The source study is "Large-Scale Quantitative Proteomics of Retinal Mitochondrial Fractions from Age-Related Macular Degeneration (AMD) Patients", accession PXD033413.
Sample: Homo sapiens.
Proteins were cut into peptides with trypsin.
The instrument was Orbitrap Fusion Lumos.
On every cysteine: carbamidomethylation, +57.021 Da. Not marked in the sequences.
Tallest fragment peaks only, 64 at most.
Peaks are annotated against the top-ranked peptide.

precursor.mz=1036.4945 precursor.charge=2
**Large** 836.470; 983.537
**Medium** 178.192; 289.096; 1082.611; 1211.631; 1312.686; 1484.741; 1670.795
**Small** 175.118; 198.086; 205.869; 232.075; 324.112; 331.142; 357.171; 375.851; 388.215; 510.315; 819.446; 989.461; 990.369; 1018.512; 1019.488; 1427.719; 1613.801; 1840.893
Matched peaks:
* 175.118 = y1
* 232.075 = b2
* 289.096 = b3
* 331.142 = int(CGL)
* 510.315 = y4
* 819.446 = y7-NH3
* 836.470 = y7
* 983.537 = y8
* 990.369 = b10
* 1082.611 = y9
* 1211.631 = y10
* 1312.686 = y11
* 1427.719 = y12
* 1484.741 = y13
* 1613.801 = y14
* 1670.795 = y15
* 1840.893 = y17
Candidate sequences:
1. ACGLGEGDTEVFPTQHVVR - 99%
PTMs: only the fixed ones
Precursor error: -2.3 ppm
Matched intensity: 82%
Cleavages seen: 13 of 18
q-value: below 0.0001
Protein match: Non-lysosomal glucosylceramidase (GBA2, Q9HCG7)
Species: Homo sapiens
Order taken from the database: A1-C2, P13-Q15, H16-V18